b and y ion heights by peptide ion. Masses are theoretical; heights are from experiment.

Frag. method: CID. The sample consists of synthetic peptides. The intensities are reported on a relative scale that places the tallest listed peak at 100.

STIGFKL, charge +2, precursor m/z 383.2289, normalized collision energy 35
132.102	5	y(1)
189.087	40	b(2)
260.197	5	y(2)
289.189	21	y(5)^2+
302.171	6	b(3)
317.682	4	b(6)^2+
339.713	3	y(6)^2+
359.193	5	b(4)
407.265	9	y(3)
464.287	74	y(4)
506.261	6	b(5)
577.371	100	y(5)
634.356	13	b(6)

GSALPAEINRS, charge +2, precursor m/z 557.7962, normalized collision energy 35
216.098	5	b(3)
329.182	19	b(4)
376.194	4	y(3)
393.709	17	y(7)^2+
426.235	3	b(5)
450.251	5	y(8)^2+
485.769	3	y(9)^2+
489.278	4	y(4)
497.272	2	b(6)
505.275	27	b(10)^2+
529.285	10	y(10)^2+
618.321	4	y(5)
626.314	3	b(7)
689.358	3	y(6)
739.398	4	b(8)
786.410	100	y(7)
853.441	1	b(9)
899.495	2	y(8)

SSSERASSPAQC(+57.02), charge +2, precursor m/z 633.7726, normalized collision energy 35
179.048	3	y(1)
307.107	8	y(2)
378.144	3	y(3)
475.197	100	y(4)
544.752	18	b(11)^2+
547.247	6	b(5)
562.229	12	y(5)
618.284	1	b(6)
705.316	12	b(7)
792.348	99	b(8)
960.438	17	b(10)
1005.442	1	y(9)
1088.497	35	b(11)
1092.474	1	y(10)

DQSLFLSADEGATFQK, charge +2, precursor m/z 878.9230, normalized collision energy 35
275.171	4	y(2)
331.125	3	b(3)
422.240	17	y(3)
444.209	5	b(4)
523.287	38	y(4)
583.788	7	y(11)^2+
591.277	12	b(5)
594.325	9	y(5)
651.346	27	y(6)
657.322	2	y(12)^2+
704.361	34	b(6)
713.864	7	y(13)^2+
757.380	5	y(14)^2+
780.389	12	y(7)
791.393	15	b(7)
821.410	8	y(15)^2+
862.430	18	b(8)
895.416	40	y(8)
966.453	46	y(9)
977.457	9	b(9)
1053.485	100	y(10)
1106.500	16	b(10)
1163.521	8	b(11)
1166.569	56	y(11)
1234.559	23	b(12)
1313.637	53	y(12)
1335.606	14	b(13)
1426.721	7	y(13)
1482.675	7	b(14)
1513.753	9	y(14)
1610.733	15	b(15)

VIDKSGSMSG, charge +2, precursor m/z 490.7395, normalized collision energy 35
163.071	4	y(2)
213.160	18	b(2)
294.112	2	y(3)
328.187	4	b(3)
381.144	2	y(4)
409.707	2	b(8)^2+
438.165	4	y(5)
441.205	5	y(9)^2+
453.223	38	b(9)^2+
456.282	5	b(4)
525.197	4	y(6)
543.314	1	b(5)
600.335	4	b(6)
653.292	5	y(7)
687.367	3	b(7)
768.319	100	y(8)
818.408	17	b(8)
881.403	3	y(9)

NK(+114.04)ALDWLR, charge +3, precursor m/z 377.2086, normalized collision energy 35
144.605	1	y(2)^2+
175.119	13	y(1)
179.098	5	b(2)^2+
214.616	25	b(3)^2+
237.645	27	y(3)^2+
271.158	47	b(4)^2+
288.203	45	y(2)
295.158	32	y(4)^2+
328.672	54	b(5)^2+
351.700	28	y(5)^2+
357.188	77	b(2)
387.219	20	y(6)^2+
421.711	20	b(6)^2+
428.225	32	b(3)
474.282	64	y(3)
478.253	12	b(7)^2+
508.288	42	y(7)^2+
541.309	15	b(4)
589.309	100	y(4)
656.336	16	b(5)
702.393	18	y(5)
773.430	3	y(6)
842.416	2	b(6)

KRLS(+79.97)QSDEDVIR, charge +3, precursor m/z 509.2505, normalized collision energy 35
175.119	7	y(1)
251.653	4	y(4)^2+
285.203	5	b(2)
288.203	8	y(2)
316.174	1	y(5)^2+
387.271	15	y(3)
390.692	5	b(6)^2+
398.287	3	b(3)
417.204	2	y(7)^2+
448.205	9	b(7)^2+
481.233	100	y(8)^2+
502.298	18	y(4)
512.727	2	b(8)^2+
564.732	3	y(9)^2+
565.286	1	b(4)
570.240	10	b(9)^2+
619.774	3	b(10)^2+
621.274	4	y(10)^2+
631.341	16	y(5)
676.316	3	b(11)^2+
699.325	2	y(11)^2+
746.368	9	y(6)
780.376	1	b(6)
833.400	2	y(7)

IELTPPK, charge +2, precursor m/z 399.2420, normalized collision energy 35
243.134	63	b(2)
244.166	6	y(2)
341.218	24	y(3)
342.700	6	y(6)^2+
356.218	13	b(3)
442.266	12	y(4)
457.266	9	b(4)
554.318	5	b(5)
555.350	100	y(5)
651.371	1	b(6)
684.393	14	y(6)